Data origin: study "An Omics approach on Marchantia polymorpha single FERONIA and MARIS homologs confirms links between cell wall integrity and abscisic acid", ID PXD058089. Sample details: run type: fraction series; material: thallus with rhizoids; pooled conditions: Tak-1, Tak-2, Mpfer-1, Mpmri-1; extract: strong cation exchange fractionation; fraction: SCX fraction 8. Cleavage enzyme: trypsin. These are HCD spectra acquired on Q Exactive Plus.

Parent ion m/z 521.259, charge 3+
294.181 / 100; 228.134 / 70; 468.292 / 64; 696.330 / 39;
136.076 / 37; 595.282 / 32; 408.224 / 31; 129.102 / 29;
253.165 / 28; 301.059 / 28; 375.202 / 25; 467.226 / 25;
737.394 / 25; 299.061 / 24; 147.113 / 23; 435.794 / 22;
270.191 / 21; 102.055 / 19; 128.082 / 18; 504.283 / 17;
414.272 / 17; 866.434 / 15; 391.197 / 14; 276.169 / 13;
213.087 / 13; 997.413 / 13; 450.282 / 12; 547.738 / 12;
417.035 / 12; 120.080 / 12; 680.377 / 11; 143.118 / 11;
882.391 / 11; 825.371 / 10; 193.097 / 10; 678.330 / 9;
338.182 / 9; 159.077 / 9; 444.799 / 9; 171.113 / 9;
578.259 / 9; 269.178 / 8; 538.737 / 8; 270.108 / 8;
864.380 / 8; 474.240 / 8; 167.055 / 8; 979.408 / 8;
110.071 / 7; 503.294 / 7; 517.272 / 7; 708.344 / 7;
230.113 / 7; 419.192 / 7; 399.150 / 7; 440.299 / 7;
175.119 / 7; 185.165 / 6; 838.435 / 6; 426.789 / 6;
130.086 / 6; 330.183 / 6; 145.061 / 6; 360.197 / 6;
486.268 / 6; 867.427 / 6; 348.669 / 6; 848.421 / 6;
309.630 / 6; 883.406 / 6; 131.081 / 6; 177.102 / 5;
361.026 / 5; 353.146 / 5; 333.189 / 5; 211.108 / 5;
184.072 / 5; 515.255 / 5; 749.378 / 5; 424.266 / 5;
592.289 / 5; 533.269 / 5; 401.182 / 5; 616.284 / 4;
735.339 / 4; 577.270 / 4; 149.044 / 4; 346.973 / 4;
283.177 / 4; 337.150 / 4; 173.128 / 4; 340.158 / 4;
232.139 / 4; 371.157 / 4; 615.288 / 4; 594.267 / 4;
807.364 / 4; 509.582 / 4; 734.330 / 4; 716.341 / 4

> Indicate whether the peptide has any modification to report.
Yes, it bears deamidation on N6.

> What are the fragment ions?
338.182 (y2) | 467.226 (y3) | 595.282 (y4) | 696.330 (y5) | 348.669 (y5++) | 825.371 (y6) | 882.391 (y7) | 997.413 (y8) | 547.738 (y9++) | 270.191 (b2) | 468.292 (b4) | 283.177 (b5++) | 680.377 (b6) | 737.394 (b7) | 866.434 (b8) | 577.270 (y4-H2O) | 578.259 (y4-NH3) | 340.158 (y5-NH3++) | 807.364 (y6-H2O) | 864.380 (y7-H2O) | 979.408 (y8-H2O) | 538.737 (y9-H2O++) | 253.165 (b2-NH3) | 175.119 (b3-H2O++) | 450.282 (b4-H2O) | 360.197 (b7-H2O++) | 848.421 (b8-H2O) | 440.299 (a4) | 838.435 (a8) | 515.255 (parent-H2O+++) | 270.108 (int PN[Deamidated]G) | 371.157 (int TPN[Deamidated]G) | 399.150 (int PN[Deamidated]GE) | 102.055 (Imm-E) | 136.076 (Imm-Y)

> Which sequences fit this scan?
* IRPTPN[Deamidated]GETQERY, very strong

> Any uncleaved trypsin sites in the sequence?
1; cleavage was missed after R12.

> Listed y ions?
y2, y3, y4, y5, y6, y7, y8 and y9.

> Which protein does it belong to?
HVA22-like protein (Mp_1g15330, A0AAF6AQF4), residues 158 to 170.

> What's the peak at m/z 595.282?
Peak at m/z 595.282, assigned y4: the last 4 residues (QERY), charge 1+.